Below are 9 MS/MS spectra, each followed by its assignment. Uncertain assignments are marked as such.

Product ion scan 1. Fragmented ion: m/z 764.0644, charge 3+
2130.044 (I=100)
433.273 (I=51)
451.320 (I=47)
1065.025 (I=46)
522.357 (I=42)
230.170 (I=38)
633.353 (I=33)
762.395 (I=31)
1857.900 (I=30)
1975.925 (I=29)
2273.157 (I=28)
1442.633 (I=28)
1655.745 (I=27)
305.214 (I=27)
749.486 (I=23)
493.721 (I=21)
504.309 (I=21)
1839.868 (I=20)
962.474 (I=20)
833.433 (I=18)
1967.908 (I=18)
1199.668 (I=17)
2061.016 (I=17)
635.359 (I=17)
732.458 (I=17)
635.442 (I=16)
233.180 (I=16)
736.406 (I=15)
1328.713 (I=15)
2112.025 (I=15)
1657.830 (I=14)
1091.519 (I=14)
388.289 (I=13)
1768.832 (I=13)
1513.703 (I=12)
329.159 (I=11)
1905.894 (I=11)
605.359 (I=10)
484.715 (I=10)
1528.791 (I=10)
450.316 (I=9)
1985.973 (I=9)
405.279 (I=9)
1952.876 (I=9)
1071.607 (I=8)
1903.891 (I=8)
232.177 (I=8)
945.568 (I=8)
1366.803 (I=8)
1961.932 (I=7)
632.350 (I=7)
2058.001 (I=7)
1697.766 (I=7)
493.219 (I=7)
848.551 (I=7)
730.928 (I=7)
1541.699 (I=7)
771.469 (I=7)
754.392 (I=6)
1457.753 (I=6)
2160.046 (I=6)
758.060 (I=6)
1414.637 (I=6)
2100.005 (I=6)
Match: no confident match
Observed mass: 2289.171 Da

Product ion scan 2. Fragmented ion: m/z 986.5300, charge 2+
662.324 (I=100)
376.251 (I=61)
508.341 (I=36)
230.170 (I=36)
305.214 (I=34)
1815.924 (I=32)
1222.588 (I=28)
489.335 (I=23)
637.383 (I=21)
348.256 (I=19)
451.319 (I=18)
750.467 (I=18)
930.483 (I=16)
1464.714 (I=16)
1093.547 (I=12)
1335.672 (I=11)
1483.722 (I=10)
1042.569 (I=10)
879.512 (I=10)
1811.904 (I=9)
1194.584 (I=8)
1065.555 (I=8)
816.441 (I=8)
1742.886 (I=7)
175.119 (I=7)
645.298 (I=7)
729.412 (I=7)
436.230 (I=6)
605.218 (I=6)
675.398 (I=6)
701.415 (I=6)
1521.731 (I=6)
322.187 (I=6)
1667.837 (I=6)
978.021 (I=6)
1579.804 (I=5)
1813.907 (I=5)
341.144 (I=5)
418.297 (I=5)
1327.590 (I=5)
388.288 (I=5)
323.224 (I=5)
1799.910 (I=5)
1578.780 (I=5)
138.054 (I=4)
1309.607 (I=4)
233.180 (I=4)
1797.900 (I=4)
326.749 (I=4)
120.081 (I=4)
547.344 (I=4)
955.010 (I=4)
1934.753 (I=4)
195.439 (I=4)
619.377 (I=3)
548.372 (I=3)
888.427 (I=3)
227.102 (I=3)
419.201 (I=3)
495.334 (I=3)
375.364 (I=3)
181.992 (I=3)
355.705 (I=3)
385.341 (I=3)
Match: (+304.21)-ALE(-18.01)ESNYELEGK(+304.21)
Assignment confidence: uncertain
Runners-up: (+304.21)-ALEE(-18.01)SNYELEGK(+304.21) (uncertain)
Observed mass: 1971.045 Da
Matched peaks (top candidate): b1 at 376.25, y2 at 508.34, cleaved tag at 305.21, b8 at 1222.59, b2 at 489.34, y3 at 637.38, a1 at 348.26, y1 at 451.32, y4 at 750.47, b6 at 930.48, b10 at 1464.71, b7 at 1093.55, b9 at 1335.67, y10 at 1483.72, y6 at 1042.57, y5 at 879.51, a7 at 1065.56, b5 at 816.44, b4 at 729.41, a4 at 701.42, b11 at 1521.73, precursor-NH3(2+) at 978.02, y11-H2O at 1578.78, y3-H2O at 619.38

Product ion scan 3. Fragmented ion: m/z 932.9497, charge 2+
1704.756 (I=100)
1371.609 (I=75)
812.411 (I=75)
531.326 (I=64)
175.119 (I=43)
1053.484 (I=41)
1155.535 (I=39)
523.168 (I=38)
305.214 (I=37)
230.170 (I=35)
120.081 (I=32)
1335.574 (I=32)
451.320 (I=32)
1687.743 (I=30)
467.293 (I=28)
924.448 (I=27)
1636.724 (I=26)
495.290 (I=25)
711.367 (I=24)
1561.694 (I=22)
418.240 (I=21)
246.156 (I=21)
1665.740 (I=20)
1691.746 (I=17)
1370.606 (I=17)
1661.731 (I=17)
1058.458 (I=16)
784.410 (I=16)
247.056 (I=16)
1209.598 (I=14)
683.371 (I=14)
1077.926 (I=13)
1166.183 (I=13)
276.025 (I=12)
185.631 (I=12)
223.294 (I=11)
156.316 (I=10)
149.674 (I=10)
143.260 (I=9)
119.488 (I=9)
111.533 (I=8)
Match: [+304.2071]-W[+3.9949]SETPC[+45.9877]FEIATAR
Assignment confidence: uncertain
Runners-up: nothing close
Observed mass: 1863.885 Da
Matched peaks: b4 at 812.41, y5 at 531.33, y1 at 175.12, y9 at 1053.48, PC[+45.9877]FE internal at 523.17, cleaved tag at 305.21, F immonium at 120.08, a1 at 467.29, b1 at 495.29, b3 at 711.37, y4 at 418.24, y2 at 246.16, y12 at 1370.61, b6 at 1058.46, a3 at 683.37

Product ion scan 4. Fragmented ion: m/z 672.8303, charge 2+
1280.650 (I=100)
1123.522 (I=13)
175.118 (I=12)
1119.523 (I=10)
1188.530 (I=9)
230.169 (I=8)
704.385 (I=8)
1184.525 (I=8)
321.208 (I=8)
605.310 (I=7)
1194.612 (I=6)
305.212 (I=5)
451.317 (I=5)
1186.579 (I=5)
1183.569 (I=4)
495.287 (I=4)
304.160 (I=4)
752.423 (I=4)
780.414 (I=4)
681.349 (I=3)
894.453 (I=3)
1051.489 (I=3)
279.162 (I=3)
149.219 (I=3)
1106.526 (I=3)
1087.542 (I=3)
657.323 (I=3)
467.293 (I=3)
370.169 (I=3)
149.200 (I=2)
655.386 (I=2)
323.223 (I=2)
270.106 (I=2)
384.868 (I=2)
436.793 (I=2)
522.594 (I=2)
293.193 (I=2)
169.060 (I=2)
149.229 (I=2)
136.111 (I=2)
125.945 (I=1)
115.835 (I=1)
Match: (+304.21)-W(+3.99)EGVNM(+15.99)ER
Assignment confidence: uncertain
Runners-up: nothing close
Observed mass: 1343.646 Da
Matched peaks: y1 at 175.12, cleaved tag at 305.21, b1 at 495.29, y2 at 304.16, a4 at 752.42, b4 at 780.41, b3 at 681.35, b5 at 894.45, y6-CH4SO at 657.32, a1 at 467.29

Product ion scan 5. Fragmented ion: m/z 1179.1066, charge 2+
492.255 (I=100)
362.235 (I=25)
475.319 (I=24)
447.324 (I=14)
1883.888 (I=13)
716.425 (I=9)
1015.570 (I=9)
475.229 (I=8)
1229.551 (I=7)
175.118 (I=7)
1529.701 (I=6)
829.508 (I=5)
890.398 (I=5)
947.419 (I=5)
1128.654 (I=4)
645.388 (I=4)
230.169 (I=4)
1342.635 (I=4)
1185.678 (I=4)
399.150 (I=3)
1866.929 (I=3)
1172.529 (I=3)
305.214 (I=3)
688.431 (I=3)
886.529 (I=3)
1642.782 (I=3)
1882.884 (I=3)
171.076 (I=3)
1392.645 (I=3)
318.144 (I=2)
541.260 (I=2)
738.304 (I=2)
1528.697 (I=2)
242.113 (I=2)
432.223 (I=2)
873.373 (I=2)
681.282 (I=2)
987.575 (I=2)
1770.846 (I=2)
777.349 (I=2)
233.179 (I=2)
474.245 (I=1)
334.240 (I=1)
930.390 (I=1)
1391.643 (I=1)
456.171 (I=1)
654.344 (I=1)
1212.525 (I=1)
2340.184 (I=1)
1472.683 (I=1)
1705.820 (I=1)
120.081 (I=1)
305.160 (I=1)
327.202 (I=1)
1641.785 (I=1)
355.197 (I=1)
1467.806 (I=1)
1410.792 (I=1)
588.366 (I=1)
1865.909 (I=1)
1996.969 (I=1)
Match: (+304.21)-GLP(+15.99)GALGEIGPQGP(+15.99)P(+15.99)GDP(+15.99)GFR
Assignment confidence: favoured
Runners-up: nothing close
Observed mass: 2356.199 Da
Matched peaks: y4 at 492.26, b1 at 362.24, b2 at 475.32, a2 at 447.32, b5 at 716.43, b8 at 1015.57, y4-NH3 at 475.23, y12 at 1229.55, y1 at 175.12, b6 at 829.51, y8 at 890.40, y9 at 947.42, b9 at 1128.65, b4 at 645.39, y13 at 1342.64, b10 at 1185.68, P(+15.99)P(+15.99)GD internal at 399.15, y11 at 1172.53, cleaved tag at 305.21, a5 at 688.43, b7 at 886.53, y19 at 1882.88, P(+15.99)G internal at 171.08, P(+15.99)GF internal at 318.14, P(+15.99)GALGE internal at 541.26, y15 at 1528.70, P(+15.99)GA internal at 242.11, y8-NH3 at 873.37, a8 at 987.58, y7 at 777.35, y4-H2O at 474.25, a1 at 334.24, y9-NH3 at 930.39, P(+15.99)GDP(+15.99)G internal at 456.17, y12-NH3 at 1212.53, F immonium at 120.08, y2-NH3 at 305.16, y16 at 1641.79, LP(+15.99)GA internal at 355.20, b13 at 1467.81, b12 at 1410.79, b3 at 588.37

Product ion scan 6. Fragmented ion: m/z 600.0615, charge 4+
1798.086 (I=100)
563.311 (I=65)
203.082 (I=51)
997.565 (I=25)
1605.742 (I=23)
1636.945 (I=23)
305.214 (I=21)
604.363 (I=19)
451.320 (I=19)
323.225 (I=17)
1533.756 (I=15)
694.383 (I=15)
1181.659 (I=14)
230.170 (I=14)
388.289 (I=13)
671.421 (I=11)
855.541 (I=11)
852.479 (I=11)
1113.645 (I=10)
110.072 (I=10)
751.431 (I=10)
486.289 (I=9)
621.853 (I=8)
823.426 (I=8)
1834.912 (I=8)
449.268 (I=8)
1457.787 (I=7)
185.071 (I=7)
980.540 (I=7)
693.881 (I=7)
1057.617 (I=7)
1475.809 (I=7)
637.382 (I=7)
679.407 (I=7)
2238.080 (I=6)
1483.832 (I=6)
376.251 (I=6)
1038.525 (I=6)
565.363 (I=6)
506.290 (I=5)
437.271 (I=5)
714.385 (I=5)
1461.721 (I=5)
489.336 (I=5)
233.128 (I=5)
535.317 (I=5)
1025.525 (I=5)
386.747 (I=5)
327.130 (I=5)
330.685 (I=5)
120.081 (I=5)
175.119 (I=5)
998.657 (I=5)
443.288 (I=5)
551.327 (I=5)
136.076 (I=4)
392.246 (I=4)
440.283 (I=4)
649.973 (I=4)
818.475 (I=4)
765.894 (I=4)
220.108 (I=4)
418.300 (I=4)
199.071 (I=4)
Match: (+304.21)-SGNPYITLSSQDINNK(+304.21) with a calcium ion in place of two protons (+37.947 Da) (unlocalised)
Assignment confidence: probable
Runners-up: nothing close
Observed mass: 2396.217 Da
Matched peaks: b3 at 563.31, b12 at 1605.74, cleaved tag at 305.21, y1 at 451.32, b5 at 823.43, y13 at 1834.91, b2 at 449.27, y3 at 679.41, y2 at 565.36, y10 at 1461.72, a3 at 535.32, Y immonium at 136.08, b1 at 392.25

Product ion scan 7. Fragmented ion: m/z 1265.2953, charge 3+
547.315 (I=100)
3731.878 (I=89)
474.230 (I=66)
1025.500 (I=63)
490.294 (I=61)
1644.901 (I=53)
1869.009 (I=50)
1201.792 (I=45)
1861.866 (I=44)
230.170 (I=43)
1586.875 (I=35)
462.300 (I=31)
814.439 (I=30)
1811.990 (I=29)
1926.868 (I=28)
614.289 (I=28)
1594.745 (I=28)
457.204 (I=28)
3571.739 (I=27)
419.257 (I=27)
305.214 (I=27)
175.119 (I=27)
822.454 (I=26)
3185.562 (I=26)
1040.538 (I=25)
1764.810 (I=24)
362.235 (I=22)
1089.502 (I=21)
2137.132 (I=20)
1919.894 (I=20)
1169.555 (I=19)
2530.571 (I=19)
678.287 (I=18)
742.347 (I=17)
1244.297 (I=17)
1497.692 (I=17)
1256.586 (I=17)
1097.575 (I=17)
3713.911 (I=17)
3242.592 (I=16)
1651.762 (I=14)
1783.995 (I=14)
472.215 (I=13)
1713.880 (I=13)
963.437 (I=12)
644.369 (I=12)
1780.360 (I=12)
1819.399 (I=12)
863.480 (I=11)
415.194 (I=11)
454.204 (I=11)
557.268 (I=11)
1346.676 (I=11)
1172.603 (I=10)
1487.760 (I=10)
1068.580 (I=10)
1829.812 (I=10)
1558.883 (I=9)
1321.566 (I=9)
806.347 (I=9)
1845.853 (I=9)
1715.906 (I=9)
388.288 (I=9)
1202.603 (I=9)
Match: (+304.21)-GGAGPP(+15.99)GPEGGK(+304.21)GPAGPP(+15.99)GPP(+15.99)GASGSP(+15.99)GLQGM(+15.99)P(+15.99)GER
Assignment confidence: favoured
Runners-up: nothing close
Observed mass: 3792.864 Da
Matched peaks: b4 at 547.32, y4 at 474.23, y10-CH4SO at 1025.50, b3 at 490.29, b16 at 1869.01, y20-CH4SO at 1861.87, b12 at 1586.88, a3 at 462.30, b7 at 814.44, b15 at 1811.99, y6-CH4SO at 614.29, y17-CH4SO at 1594.75, y4-NH3 at 457.20, b2 at 419.26, cleaved tag at 305.21, y1 at 175.12, b13(2+) at 822.45, b9 at 1040.54, y19-CH4SO at 1764.81, b1 at 362.24, y10 at 1089.50, y12-CH4SO at 1169.56, y6 at 678.29, y7-CH4SO at 742.35, y16-CH4SO at 1497.69, y13-CH4SO at 1256.59, y18-CH4SO at 1651.76, a15 at 1784.00, y20(2+) at 963.44, b5 at 644.37, y5-CH4SO at 557.27, a12 at 1558.88, y7 at 806.35

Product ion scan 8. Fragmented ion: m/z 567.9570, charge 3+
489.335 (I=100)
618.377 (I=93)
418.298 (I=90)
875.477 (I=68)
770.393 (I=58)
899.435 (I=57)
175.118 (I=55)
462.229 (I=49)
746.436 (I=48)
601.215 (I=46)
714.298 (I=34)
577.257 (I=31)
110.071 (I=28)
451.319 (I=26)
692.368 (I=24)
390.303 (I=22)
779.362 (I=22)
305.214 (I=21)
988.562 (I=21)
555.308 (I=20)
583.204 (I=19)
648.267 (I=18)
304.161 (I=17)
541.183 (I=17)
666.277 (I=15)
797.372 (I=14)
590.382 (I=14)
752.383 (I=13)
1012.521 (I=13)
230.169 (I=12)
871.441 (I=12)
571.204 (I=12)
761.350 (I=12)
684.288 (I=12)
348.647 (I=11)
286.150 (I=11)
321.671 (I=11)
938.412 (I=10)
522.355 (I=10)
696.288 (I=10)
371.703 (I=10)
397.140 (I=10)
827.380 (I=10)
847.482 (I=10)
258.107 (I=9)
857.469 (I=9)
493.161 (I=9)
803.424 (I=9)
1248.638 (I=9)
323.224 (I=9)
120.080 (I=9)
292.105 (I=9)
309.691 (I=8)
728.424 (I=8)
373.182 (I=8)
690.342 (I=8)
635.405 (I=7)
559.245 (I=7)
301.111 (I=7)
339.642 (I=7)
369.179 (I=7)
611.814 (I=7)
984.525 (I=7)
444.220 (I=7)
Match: (+304.21)-IAEQELLDASER, carrying an aluminium ion in place of three protons (+23.958 Da) at an undetermined site
Assignment confidence: probable
Runners-up: nothing close
Observed mass: 1700.849 Da
Matched peaks: b2 at 489.34, b3 at 618.38, b1 at 418.30, b5 at 899.44, y1 at 175.12, y4 at 462.23, b4 at 746.44, y5 at 577.26, a1 at 390.30, cleaved tag at 305.21, y2 at 304.16, a3 at 590.38, b6 at 1012.52, a5 at 871.44, y2-H2O at 286.15, y8-H2O at 938.41, EQ internal at 258.11, y7 at 803.42, b4-H2O at 728.42, y3-H2O at 373.18, y6 at 690.34, y5-H2O at 559.25, a6 at 984.53, y4-H2O at 444.22

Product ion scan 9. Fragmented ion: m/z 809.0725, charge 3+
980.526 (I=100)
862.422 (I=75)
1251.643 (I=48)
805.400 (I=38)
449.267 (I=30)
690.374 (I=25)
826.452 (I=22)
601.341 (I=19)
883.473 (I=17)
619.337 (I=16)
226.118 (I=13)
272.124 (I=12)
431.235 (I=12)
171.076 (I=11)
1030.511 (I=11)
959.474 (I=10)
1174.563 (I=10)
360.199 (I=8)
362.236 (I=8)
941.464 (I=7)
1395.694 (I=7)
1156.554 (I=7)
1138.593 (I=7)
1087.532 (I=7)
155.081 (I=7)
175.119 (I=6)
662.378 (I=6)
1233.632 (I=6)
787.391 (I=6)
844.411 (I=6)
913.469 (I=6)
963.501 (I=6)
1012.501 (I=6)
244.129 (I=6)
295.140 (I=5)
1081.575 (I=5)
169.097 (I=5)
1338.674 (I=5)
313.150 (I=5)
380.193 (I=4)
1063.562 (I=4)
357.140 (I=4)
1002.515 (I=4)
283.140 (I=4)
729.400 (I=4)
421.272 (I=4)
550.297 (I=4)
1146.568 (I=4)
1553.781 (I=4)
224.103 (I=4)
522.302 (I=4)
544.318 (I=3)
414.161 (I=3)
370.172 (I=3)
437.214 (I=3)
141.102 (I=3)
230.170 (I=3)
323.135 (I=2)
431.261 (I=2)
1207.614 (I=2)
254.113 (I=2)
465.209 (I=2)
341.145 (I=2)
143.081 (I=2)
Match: (+304.21)-GSP(+15.99)GADGPAGSP(+15.99)GTPGPQGIAGQR
Assignment confidence: favoured
Runners-up: nothing close
Observed mass: 2424.196 Da
Matched peaks: y10 at 980.53, b7 at 862.42, y13 at 1251.64, b6 at 805.40, b2 at 449.27, b5 at 690.37, y8 at 826.45, y6 at 601.34, y9 at 883.47, b4 at 619.34, PQ internal at 226.12, P(+15.99)GT internal at 272.12, y4 at 431.24, P(+15.99)G internal at 171.08, b9 at 1030.51, b8 at 959.47, b11 at 1174.56, y3 at 360.20, b1 at 362.24, b8-H2O at 941.46, y15 at 1395.69, b11-H2O at 1156.55, y12 at 1138.59, b10 at 1087.53, GP internal at 155.08, y1 at 175.12, a5 at 662.38, y13-H2O at 1233.63, b6-H2O at 787.39, b7-H2O at 844.41, y10-NH3 at 963.50, b9-H2O at 1012.50, y11 at 1081.58, PA internal at 169.10, y14 at 1338.67, PAGS internal at 313.15, PGPQ internal at 380.19, y11-H2O at 1063.56, P(+15.99)GAD internal at 357.14, a9 at 1002.52, GPQ internal at 283.14, y7 at 729.40, a2 at 421.27, PGPQGI internal at 550.30, a11 at 1146.57, y5 at 544.32, P(+15.99)GADG internal at 414.16, PGPQG internal at 437.21, PA-CO internal at 141.10, b2-H2O at 431.26, P(+15.99)GT-H2O internal at 254.11, ADGP internal at 341.15, P(+15.99)G-CO internal at 143.08

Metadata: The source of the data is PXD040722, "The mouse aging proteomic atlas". The sample originates from Mus musculus. Digestion was done with trypsin. Measurements were performed with Orbitrap Fusion Lumos as the instrument.